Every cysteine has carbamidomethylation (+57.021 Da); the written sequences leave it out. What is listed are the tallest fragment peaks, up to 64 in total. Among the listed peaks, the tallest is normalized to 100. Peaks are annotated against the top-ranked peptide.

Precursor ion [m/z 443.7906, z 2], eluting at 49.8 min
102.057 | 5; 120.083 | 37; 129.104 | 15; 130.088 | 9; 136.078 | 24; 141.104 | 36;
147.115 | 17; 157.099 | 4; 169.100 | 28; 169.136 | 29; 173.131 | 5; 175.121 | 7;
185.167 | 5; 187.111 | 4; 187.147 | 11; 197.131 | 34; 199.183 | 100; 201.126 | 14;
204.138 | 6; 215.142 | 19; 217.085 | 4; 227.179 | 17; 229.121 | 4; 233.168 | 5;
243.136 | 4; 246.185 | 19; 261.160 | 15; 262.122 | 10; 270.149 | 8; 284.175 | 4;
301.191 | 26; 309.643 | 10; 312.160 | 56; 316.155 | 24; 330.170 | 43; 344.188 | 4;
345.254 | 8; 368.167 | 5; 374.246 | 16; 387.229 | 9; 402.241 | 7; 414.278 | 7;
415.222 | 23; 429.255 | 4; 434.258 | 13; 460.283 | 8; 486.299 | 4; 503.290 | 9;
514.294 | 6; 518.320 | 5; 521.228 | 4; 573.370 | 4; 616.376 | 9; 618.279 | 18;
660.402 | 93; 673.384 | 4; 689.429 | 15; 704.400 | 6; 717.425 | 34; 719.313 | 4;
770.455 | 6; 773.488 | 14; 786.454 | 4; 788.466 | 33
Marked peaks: 147.115 -> y1+ +K; 246.185 -> y2+ +V; 345.254 -> y3+ +V; 460.283 -> y4+ +D; 573.370 -> y5+ +L; 660.402 -> y6+ +S; 773.488 -> y7+ +I; 227.179 -> b2+ +LI; 129.104 -> y1-H2O+; 130.088 -> y1-NH3+; 199.183 -> a2+; 316.155 -> internal-SLD; 415.222 -> internal-SLDV
Call: LISLDVVK [0.99]
Formula: C41H75N9O12
Taxon: Brochothrix thermosphacta
Observed mass: 885.567 Da
Termini: one end was not made by the enzyme

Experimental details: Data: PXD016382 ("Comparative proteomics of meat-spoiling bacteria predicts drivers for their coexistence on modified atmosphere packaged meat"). Experimental condition: material: bacterial cells; medium: meat simulation medium; time: exponential growth phase. Digestion was done with trypsin. MS instrument: Q Exactive HF-X | fragmentation: HCD.